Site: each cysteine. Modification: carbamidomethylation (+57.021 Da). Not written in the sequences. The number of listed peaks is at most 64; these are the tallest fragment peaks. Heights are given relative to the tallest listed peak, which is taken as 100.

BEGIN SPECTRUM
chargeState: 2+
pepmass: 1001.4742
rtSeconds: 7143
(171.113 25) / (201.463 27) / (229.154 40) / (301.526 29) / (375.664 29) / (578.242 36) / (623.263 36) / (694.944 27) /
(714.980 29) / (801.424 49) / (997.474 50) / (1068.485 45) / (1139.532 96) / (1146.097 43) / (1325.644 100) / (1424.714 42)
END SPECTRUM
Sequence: VAEDYVSVAAFQVMTEDK
Estimated confidence: good
PTMs: none
Explained intensity: 61%
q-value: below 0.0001
Protein's organism: Homo sapiens
Precursor neutral mass: 2000.934 Da
Assignments: 171.113: b2, 578.242: b5, 623.263: y5, 997.474: y8, 1068.485: y9, 1139.532: y10, 1325.644: y12, 1424.714: y13

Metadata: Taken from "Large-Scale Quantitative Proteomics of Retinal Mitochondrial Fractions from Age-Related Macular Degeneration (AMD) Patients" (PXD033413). The sample originates from Homo sapiens. Recorded for this sample: material: retinal pigment epithelium, organelle-enriched fraction; clinical group: no AMD (Minnesota Grading System stage 1). Enzymatic digestion was performed using trypsin. Instrument of acquisition: Orbitrap Fusion Lumos.